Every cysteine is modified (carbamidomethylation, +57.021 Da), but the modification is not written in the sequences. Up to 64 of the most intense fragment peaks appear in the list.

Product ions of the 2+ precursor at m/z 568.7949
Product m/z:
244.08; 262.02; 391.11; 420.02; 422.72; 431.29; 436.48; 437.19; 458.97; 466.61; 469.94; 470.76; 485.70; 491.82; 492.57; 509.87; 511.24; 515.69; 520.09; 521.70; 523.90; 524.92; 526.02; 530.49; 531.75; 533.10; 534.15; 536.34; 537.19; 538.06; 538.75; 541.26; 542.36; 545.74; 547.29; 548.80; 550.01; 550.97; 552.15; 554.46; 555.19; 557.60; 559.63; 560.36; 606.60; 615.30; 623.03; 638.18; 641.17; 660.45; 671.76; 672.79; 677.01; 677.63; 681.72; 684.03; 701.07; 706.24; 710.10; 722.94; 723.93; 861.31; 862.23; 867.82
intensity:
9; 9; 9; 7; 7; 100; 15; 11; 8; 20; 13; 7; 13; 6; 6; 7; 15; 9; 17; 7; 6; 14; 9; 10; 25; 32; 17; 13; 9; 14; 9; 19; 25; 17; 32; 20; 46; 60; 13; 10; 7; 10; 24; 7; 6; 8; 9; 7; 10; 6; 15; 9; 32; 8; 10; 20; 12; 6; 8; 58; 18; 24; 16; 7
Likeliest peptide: FGAPQSLFGGR (fairly confident)
Calculated monoisotopic mass: 1135.5774 Da | Mass error: -1.9 ppm | Intensity explained: 14% | Bond coverage: 1 of 10 | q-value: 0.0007 | Order not shown by the fragments: F1-A3, P4-R11
Fragment annotation: y8 861.31, y8²⁺ 431.29, y8 13C 862.23

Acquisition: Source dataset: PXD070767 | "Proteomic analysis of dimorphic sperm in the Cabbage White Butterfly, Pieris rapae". The sample material stems from Pieris rapae rapae. Recorded for this sample: health: wild-caught adult male. Proteolysis: trypsin. Fragmentation: CID; instrument: Orbitrap Fusion Lumos. Fragment masses are of low resolution, good to about 0.5 m/z.